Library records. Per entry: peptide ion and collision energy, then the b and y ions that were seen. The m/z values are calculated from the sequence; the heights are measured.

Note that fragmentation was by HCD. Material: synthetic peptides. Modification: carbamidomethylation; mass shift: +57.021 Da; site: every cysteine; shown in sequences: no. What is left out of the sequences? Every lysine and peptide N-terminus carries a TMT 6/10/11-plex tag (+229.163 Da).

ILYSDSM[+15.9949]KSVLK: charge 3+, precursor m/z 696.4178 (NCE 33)
343.25[100] (b1+) / 376.28[43] (y1+) / 456.34[48] (b2+) / 489.36[30] (y2+) / 516.86[20] (y5++) / 588.43[14] (y3+)
619.40[23] (b3+) / 633.90[86] (y7++) / 691.41[50] (y8++) / 706.43[9] (b4+) / 706.90[9] (b8++) / 734.93[18] (y9++)
750.41[9] (b9++) / 799.95[7] (b10++) / 816.46[27] (y10++) / 821.46[82] (b5+) / 856.49[11] (b11++) / 873.00[39] (y11++)
908.49[7] (b6+)

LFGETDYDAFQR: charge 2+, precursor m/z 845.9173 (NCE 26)
175.12[19] (y1+) / 303.18[3] (y2+) / 343.25[43] (b1+) / 450.25[3] (y3+) / 490.32[20] (b2+) / 521.28[100] (y4+)
547.34[5] (b3+) / 636.31[3] (y5+) / 676.39[16] (b4+) / 777.43[5] (b5+) / 799.37[61] (y6+) / 892.46[60] (b6+)
914.40[4] (y7+) / 1015.45[13] (y8+) / 1055.52[4] (b7+) / 1144.49[4] (y9+) / 1170.55[68] (b8+) / 1201.51[18] (y10+)
1241.59[15] (b9+) / 1348.58[35] (y11+) / 1388.66[10] (b10+) / 1516.72[9] (b11+)

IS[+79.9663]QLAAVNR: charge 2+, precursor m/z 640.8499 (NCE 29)
175.12[98] (y1+) / 289.16[35] (y2+) / 343.25[96] (b1+) / 388.23[23] (y3+) / 459.27[51] (y4+) / 510.25[34] (b2+)
530.30[60] (y5+) / 638.31[19] (b3+) / 643.39[50] (y6+) / 751.40[28] (b4+) / 771.45[100] (y7+) / 822.43[32] (b5+)
893.47[23] (b6+) / 938.45[8] (y8+) / 992.54[16] (b7+) / 1106.58[14] (b8+)